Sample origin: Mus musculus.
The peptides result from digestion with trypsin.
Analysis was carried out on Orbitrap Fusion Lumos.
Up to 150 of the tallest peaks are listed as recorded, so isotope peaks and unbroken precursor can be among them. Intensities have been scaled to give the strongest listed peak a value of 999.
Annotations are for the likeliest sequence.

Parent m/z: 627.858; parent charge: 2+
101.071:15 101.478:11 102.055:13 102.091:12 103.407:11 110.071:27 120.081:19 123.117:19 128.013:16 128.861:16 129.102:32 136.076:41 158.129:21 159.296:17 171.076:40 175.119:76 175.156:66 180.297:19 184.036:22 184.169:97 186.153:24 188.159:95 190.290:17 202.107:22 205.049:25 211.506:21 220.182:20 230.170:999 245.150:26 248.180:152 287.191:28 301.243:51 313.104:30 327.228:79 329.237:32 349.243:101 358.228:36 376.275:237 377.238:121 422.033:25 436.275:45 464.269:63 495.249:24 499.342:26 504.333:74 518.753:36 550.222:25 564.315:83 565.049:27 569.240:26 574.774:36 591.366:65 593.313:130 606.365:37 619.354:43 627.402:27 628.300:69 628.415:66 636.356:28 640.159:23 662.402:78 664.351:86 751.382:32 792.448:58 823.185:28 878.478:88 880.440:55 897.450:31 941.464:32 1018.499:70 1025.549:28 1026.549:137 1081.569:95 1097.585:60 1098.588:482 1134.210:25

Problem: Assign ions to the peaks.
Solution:
  101.071 Q immonium
  102.055 E immonium
  120.081 F immonium
  230.170 intact tag
  349.243 a1
  376.275 y1
  377.238 b1
  436.275 a2
  464.269 b2
  504.333 y2
  591.366 y3
  593.313 b3
  636.356 a4
  662.402 y4
  664.351 b4
  751.382 b5
  878.478 y6

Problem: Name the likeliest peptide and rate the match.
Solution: (+229.16)-FSEASQK(+229.16) (0.99)

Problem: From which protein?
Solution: Dystonin (Dst, Q91ZU6), residues 4178 to 4184.

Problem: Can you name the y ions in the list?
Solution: y1, y2, y3, y4 and y6.

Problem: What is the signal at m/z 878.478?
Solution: The ion at m/z 878.478 is y6, corresponding to the last 6 residues (SEASQK), charge 1+.